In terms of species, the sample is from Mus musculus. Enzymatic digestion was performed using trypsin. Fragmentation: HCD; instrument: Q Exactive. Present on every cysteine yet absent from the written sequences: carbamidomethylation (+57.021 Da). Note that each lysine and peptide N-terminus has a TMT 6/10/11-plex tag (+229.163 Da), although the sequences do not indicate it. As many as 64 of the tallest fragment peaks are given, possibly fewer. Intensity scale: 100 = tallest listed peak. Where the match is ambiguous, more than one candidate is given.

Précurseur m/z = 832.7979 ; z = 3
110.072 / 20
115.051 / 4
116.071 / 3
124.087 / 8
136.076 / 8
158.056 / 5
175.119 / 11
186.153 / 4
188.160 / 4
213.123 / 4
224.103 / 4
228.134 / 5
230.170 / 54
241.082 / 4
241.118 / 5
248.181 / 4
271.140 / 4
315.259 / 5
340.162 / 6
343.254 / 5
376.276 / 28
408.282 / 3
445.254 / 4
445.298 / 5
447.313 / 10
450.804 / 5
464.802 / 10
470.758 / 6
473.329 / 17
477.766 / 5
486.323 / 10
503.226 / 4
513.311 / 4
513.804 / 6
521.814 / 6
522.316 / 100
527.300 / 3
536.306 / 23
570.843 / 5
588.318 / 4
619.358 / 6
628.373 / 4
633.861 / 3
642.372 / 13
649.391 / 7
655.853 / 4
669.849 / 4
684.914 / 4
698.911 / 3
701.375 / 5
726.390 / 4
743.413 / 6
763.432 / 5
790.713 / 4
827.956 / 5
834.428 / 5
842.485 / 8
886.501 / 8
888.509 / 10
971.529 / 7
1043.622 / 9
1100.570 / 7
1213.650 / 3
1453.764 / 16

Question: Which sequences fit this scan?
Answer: IKNNDPE[Methyl]LEEVNLNNIR
Confidence in the match: high
Could also be: none close

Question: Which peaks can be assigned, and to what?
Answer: 175.12 -> y1; 743.41 -> y6; 842.49 -> y7; 971.53 -> y8; 1100.57 -> y9; 1213.65 -> y10; 1453.76 -> y12; 343.25 -> b1; 464.80 -> b4++; 1043.62 -> b5; 522.32 -> b5++; 570.84 -> b6++; 642.37 -> b7++; 698.91 -> b8++; 763.43 -> b9++; 827.96 -> b10++; 726.39 -> y6-NH3; 669.85 -> y11-H2O++; 513.31 -> b5-H2O++; 513.80 -> b5-NH3++; 633.86 -> b7-NH3++; 315.26 -> a1; 213.12 -> int PE[Methyl]-CO; 228.13 -> int NL; 241.12 -> int PE[Methyl]; 701.38 -> int KNND; 230.17 -> whole tag

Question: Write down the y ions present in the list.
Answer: y1, y6, y7, y8, y9, y10 and y12.

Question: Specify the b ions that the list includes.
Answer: b1, b4, b5, b6, b7, b8, b9 and b10.